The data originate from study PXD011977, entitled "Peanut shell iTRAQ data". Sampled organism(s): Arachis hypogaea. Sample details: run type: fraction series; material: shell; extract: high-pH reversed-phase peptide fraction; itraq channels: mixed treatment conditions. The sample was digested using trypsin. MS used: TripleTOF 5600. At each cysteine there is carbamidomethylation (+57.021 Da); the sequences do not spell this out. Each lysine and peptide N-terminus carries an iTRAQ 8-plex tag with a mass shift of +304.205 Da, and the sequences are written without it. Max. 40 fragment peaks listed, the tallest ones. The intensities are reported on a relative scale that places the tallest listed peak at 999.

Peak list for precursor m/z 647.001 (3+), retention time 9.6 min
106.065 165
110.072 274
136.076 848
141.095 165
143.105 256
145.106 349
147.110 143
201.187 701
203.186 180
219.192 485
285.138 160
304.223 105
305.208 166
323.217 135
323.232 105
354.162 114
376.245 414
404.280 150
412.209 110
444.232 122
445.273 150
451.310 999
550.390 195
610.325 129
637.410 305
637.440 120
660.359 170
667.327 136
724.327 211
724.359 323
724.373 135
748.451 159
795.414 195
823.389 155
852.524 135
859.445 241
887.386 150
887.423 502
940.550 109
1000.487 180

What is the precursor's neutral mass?
1937.981 Da, obtained as 3 × (m/z − 1.00728).

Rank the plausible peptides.
ASM[+15.9949]GGYISSQSVK, probability 99%

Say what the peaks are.
136.076	Imm-Y
305.208	intact tag
376.245	b1
445.273	b2-H2O
451.310	y1
550.390	y2
610.325	b3
637.410	y3
660.359	b5-CH4SO
667.327	b4
724.359	b5
748.451	y4-NH3
852.524	y5
887.423	b6
1000.487	b7

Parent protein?
proteasome endopeptidase complex (Ahy_A08g041240, A0A445C227), residues 897 to 909 (other genes whose proteins hold it: 2).

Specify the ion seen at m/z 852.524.
The ion observed at m/z 852.524 is y5. It represents the last 5 residues (SQSVK), charge 1+.